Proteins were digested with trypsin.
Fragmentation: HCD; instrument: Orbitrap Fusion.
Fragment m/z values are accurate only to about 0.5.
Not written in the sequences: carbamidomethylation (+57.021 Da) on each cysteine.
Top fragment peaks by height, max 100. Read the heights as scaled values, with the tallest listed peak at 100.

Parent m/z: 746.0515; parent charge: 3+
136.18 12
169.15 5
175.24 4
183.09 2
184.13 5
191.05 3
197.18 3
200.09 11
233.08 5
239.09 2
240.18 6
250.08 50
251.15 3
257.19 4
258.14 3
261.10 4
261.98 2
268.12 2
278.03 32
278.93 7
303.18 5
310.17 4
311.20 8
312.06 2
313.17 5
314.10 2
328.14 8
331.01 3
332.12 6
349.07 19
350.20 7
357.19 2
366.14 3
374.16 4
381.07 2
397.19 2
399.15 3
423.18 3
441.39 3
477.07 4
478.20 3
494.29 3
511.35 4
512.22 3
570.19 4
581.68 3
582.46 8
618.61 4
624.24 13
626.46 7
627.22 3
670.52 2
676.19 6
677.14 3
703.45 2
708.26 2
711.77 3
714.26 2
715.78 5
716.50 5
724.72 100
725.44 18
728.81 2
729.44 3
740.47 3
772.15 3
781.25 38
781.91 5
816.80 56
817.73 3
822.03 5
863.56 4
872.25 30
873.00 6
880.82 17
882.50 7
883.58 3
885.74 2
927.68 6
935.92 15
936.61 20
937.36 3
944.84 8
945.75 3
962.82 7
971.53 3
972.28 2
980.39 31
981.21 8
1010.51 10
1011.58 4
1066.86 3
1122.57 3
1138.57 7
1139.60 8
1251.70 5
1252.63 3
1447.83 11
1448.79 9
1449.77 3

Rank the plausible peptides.
1. NYAQQALPVLQQHYAHAQR (99%)

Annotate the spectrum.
{"303.18": "y2", "374.16": "y3", "511.35": "y4", "582.46": "y5", "882.50": "y7", "1010.51": "y8", "1138.57": "y9", "1251.70": "y10", "626.46": "y10^2+", "1447.83": "y12", "724.72": "y12^2+", "781.25": "y13^2+", "816.80": "y14^2+", "880.82": "y15^2+", "944.84": "y16^2+", "980.39": "y17^2+", "278.03": "b2", "349.07": "b3", "863.56": "b15^2+", "261.10": "b2-17", "332.12": "b3-17", "250.08": "a2", "935.92": "y16-17^2+ or y16-18^2+", "136.18": "imm(Y)", "883.58": "y7 iso1", "1011.58": "y8 iso1", "1252.63": "y10 iso1", "1448.79": "y12 iso1"}